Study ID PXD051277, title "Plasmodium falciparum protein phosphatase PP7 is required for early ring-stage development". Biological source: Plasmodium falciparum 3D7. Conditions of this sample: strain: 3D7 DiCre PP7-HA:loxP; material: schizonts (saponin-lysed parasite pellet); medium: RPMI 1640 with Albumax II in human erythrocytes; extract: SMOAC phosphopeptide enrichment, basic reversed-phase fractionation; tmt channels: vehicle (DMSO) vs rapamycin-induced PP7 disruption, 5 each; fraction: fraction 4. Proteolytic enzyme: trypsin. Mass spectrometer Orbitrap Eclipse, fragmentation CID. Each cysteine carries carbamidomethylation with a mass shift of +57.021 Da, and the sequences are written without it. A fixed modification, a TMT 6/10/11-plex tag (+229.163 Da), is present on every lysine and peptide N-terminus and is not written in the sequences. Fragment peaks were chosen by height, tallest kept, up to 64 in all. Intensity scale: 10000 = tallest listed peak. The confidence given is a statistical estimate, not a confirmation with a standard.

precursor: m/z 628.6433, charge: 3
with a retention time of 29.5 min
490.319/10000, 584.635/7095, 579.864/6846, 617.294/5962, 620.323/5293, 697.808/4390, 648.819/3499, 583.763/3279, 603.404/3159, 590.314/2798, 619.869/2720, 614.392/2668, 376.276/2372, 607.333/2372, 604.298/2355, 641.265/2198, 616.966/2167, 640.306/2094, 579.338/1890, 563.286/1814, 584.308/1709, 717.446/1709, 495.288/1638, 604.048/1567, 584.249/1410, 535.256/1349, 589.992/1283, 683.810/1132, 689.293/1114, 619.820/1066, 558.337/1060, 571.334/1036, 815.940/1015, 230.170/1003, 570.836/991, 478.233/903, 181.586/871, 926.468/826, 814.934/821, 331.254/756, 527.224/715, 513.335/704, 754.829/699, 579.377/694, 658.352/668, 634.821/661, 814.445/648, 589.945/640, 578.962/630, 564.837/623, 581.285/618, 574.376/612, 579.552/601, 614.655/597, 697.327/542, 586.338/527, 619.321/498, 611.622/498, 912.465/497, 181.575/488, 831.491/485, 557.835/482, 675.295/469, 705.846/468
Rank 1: QHYS[+79.9663]NNNNINK - 0.99
Formula: C71[13C]8H125N22[15N]2O27P | Precursor mass error: -0.6 ppm | Backbone bonds with an ion: 7 of 10 | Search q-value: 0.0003 | Protein: non-specific serine/threonine protein kinase (PF3D7_0302100, O77306) | Residues: 1245-1255 | Species: Plasmodium falciparum
Peak identities: {"490.32": "y2", "697.81": "b9^2", "648.82": "b9-98^2", "603.40": "y3", "376.28": "y1", "641.27": "b8^2", "717.45": "y4", "495.29": "b2", "584.25": "b7^2", "535.26": "b7-98^2", "689.29": "b9-17^2", "230.17": "intact tag", "478.23": "b6-98^2", "527.22": "b6^2", "754.83": "b10^2", "658.35": "b3", "831.49": "y5", "705.85": "b10-98^2"}